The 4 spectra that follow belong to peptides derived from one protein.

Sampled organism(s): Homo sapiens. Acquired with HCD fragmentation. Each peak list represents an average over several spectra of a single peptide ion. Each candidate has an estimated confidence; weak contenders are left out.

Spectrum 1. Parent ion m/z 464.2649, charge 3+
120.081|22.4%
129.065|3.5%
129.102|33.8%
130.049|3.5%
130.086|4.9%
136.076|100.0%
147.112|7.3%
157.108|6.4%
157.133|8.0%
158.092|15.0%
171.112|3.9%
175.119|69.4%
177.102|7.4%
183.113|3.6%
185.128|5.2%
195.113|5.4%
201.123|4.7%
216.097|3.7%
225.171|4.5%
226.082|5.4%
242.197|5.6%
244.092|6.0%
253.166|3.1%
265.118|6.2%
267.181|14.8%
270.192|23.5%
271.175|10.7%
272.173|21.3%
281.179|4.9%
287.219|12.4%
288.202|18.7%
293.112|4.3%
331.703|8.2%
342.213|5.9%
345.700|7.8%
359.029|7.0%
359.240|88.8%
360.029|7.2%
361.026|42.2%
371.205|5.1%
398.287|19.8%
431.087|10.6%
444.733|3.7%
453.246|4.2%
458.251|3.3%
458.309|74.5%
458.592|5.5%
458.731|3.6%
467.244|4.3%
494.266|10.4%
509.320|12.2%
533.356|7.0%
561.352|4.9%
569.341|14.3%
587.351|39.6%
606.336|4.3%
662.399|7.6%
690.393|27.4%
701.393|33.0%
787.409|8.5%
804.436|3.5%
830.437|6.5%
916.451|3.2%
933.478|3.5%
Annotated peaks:
175.119	y1
288.202	y2
359.240	y3
458.309	y4
587.351	y5
701.393	y6
830.437	y7
270.192	b2
398.287	b3
561.352	b4
281.179	b4++
690.393	b5
345.700	b5++
804.436	b6
933.478	b7
467.244	b7++
157.108	y1-H2O
158.092	y1-NH3
271.175	y2-NH3
342.213	y3-NH3
569.341	y5-H2O
253.166	b2-NH3
272.173	b4-H2O++
787.409	b6-NH3
916.451	b7-NH3
458.731	b7-NH3++
242.197	a2
533.356	a4
662.399	a5
458.592	p-NH3+++
157.133	internal-AL-CO
171.112	internal-VA
185.128	internal-AL
216.097	internal-EN-CO
226.082	internal-EN-H2O
244.092	internal-EN
265.118	internal-YE-CO
293.112	internal-YE
136.076	Y immonium
Putative peptide: RLKYENEVALR (firm)

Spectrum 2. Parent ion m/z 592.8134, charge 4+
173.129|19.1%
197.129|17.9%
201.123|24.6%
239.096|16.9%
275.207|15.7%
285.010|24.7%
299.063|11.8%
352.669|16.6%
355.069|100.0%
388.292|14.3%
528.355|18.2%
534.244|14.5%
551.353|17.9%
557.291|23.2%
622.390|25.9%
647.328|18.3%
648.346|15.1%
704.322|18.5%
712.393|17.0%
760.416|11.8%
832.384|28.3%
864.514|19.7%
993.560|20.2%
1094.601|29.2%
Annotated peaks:
275.207	y2
388.292	y3
551.353	y4
622.390	y5
864.514	y7
993.560	y8
1094.601	y9
712.393	y12++
557.291	b5
704.322	b6
352.669	b6++
832.384	b7
760.416	y13-NH3++
173.129	internal-SL-CO
201.123	internal-SL
Putative peptide: KADLEM(ox)QIESLTEELAYLKK (firm)

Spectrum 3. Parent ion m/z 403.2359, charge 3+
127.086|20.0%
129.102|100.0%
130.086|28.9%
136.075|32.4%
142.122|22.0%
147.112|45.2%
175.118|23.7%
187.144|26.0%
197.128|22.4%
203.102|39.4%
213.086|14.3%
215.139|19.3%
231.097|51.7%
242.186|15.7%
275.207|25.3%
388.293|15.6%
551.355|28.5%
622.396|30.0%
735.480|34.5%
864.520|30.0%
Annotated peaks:
147.112	y1
275.207	y2
388.293	y3
551.355	y4
622.396	y5
735.480	y6
864.520	y7
215.139	b2
129.102	y1-H2O
130.086	y1-NH3
197.128	b2-H2O
187.144	a2
203.102	internal-TE-CO
213.086	internal-TE-H2O
231.097	internal-TE
242.186	internal-LK
136.075	Y immonium
Putative peptide: LTEELAYLKK (firm)

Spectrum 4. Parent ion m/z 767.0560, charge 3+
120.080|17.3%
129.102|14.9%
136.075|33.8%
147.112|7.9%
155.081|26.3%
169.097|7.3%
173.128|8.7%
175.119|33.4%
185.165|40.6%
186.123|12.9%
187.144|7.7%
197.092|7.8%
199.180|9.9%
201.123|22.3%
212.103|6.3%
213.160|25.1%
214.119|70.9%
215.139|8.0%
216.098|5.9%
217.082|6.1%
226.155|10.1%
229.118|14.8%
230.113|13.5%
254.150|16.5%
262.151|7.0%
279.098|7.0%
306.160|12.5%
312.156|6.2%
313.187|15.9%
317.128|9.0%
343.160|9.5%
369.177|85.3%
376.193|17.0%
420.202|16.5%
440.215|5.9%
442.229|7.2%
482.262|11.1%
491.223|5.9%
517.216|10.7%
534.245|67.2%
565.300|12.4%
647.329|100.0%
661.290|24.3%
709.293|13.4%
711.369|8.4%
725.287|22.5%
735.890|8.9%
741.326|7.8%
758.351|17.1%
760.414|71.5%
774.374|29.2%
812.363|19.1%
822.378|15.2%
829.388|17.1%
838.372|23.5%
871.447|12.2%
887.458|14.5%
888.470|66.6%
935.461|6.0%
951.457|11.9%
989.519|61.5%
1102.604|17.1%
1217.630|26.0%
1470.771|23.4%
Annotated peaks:
175.119	y1
306.160	y2
420.202	y3
534.245	y4
647.329	y5
760.414	y6
888.470	y7
989.519	y8
1102.604	y9
1217.630	y10
1470.771	y13
735.890	y13++
214.119	b2
313.187	b3
442.229	b4
758.351	b7
829.388	b8
517.216	y4-NH3
871.447	y7-NH3
197.092	b2-NH3
741.326	b7-NH3
812.363	b8-NH3
186.123	a2
155.081	internal-PG
169.097	internal-AP
187.144	internal-LT-CO
201.123	internal-VE-CO
212.103	internal-TQ-H2O
215.139	internal-LT
229.118	internal-VE
230.113	internal-TQ
254.150	internal-PGV
317.128	internal-MNA
343.160	internal-NVE
369.177	internal-PGVD
482.262	internal-PGVDL
Putative peptide: VNVEMNAAPGVDLTQLLNNMR (firm)

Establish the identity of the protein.
Keratin, type I cytoskeletal 10 (KRT10, P13645).

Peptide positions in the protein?
RLKYENEVALR (235-245), KADLEMQIESLTEELAYLKK (266-285), LTEELAYLKK (276-285), VNVEMNAAPGVDLTQLLNNMR (302-322).

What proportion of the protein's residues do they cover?
52 of 584 amino acid residues (9%).